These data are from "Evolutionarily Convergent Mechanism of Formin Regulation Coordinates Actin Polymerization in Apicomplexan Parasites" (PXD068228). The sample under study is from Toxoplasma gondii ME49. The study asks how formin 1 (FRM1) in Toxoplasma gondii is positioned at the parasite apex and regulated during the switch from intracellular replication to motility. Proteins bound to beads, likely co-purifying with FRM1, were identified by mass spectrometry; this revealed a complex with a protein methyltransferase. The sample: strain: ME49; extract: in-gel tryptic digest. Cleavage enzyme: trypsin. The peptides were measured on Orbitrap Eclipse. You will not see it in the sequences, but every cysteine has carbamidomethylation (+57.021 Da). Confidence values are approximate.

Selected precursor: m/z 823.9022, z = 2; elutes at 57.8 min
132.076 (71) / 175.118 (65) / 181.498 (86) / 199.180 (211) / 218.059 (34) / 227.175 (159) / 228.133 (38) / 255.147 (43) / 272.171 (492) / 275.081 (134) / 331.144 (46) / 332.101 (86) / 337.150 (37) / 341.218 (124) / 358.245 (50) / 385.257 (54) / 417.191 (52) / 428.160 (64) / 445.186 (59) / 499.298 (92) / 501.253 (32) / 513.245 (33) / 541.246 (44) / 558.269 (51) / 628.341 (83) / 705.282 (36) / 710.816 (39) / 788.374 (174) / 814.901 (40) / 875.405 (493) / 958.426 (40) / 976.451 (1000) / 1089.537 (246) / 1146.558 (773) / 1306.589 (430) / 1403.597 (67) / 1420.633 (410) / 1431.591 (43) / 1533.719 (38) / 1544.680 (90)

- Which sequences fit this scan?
  ILNCGLTSCENIPR - almost certain, 99%

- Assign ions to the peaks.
  175.118 (y1); 199.180 (a2); 218.059 (int(CG)); 227.175 (b2); 228.133 (int(LN)); 255.147 (y2-17); 272.171 (y2); 275.081 (int(NC)); 331.144 (int(CGL)); 332.101 (int(NCG)); 341.218 (b3); 385.257 (y3); 445.186 (int(LNCG)); 499.298 (y4); 501.253 (b4); 541.246 (b5-17); 558.269 (b5); 628.341 (y5); 710.816 (y12^2+); 788.374 (y6); 814.901 (p-18^2+); 875.405 (y7); 976.451 (y8); 1089.537 (y9); 1146.558 (y10); 1306.589 (y11); 1403.597 (y12-17); 1420.633 (y12); 1533.719 (y13)

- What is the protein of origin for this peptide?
  Leucine rich repeat-containing protein (TGME49_304670, A0A125YYU3), residues 199 to 212.